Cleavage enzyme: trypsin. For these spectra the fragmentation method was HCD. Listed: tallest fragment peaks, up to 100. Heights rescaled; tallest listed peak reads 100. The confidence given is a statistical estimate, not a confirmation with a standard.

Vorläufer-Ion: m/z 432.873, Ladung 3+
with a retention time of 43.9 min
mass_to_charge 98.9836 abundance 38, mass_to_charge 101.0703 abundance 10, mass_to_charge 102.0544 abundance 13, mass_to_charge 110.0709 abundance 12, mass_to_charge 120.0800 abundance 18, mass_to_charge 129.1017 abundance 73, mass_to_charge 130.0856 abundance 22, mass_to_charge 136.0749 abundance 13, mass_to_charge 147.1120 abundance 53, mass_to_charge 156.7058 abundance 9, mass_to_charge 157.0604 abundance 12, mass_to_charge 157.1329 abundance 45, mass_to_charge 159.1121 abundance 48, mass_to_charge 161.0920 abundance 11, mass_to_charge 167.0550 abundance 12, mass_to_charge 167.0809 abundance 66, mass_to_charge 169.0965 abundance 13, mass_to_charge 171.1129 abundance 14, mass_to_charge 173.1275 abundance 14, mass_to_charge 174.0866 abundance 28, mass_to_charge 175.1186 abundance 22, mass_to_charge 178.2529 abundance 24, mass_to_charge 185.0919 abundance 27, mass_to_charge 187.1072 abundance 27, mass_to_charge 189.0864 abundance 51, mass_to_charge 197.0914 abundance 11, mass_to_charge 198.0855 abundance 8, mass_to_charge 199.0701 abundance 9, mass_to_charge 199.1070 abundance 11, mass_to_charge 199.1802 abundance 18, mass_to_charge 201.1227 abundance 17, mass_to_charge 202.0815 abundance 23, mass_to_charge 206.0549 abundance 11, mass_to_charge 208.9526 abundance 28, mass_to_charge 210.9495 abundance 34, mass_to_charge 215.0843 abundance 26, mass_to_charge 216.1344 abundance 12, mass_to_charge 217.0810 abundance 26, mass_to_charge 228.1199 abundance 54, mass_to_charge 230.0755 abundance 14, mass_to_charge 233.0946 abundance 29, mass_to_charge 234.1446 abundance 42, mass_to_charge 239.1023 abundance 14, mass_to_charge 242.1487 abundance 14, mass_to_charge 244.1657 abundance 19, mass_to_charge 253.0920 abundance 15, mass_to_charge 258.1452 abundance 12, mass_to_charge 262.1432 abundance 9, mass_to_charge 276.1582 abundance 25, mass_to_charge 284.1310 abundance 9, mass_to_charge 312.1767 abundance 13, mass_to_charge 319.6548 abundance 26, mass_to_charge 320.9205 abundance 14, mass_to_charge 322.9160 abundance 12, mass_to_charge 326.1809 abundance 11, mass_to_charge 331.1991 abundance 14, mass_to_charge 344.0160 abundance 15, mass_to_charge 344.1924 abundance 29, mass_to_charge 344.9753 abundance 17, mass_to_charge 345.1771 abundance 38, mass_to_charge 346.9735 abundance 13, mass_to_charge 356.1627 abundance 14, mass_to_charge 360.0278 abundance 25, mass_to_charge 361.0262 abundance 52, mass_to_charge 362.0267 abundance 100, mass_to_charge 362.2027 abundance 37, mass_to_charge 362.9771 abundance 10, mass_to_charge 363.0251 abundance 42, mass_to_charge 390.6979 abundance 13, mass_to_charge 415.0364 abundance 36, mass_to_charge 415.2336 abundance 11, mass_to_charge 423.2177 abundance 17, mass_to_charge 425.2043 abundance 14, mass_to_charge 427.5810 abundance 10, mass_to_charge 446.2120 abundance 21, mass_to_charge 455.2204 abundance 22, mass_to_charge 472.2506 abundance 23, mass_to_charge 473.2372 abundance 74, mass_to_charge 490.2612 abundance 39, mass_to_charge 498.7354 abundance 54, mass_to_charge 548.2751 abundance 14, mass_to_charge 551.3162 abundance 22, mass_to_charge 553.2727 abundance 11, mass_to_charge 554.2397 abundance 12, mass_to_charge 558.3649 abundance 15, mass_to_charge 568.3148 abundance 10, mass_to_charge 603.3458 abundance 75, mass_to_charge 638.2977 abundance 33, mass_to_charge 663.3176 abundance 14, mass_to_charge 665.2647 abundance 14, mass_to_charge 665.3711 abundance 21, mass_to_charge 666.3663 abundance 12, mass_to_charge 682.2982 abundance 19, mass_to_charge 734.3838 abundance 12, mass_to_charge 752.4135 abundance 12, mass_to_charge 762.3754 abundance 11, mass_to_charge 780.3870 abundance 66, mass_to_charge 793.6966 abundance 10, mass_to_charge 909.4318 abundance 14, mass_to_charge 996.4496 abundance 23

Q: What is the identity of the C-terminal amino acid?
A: That is lysine (K).

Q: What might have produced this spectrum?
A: NSVSEN(deam)NFKEK
Certainty: 0.85
Also possible: NSVSENN(deam)FKEK (0.10)

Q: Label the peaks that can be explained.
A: 147.1120 (y1 +K), 276.1582 (y2 +E), 551.3162 (y4 +FK), 665.3711 (y5 +N), 780.3870 (y6 +N(deam)), 390.6979 (y6^2+), 909.4318 (y7 +E), 455.2204 (y7^2+), 996.4496 (y8 +S), 498.7354 (y8^2+), 548.2751 (y9^2+ +V), 202.0815 (b2 +NS), 129.1017 (y1-18), 130.0856 (y1-17), 258.1452 (y2-18), 762.3754 (y6-18), 446.2120 (y7-18^2+), 174.0866 (a2), 102.0544 (immonium E), 120.0800 (immonium F)

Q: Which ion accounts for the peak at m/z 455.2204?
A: The signal at m/z 455.2204 is annotated y7^2+: the last 7 residues (ENNFKEK), charge 2+.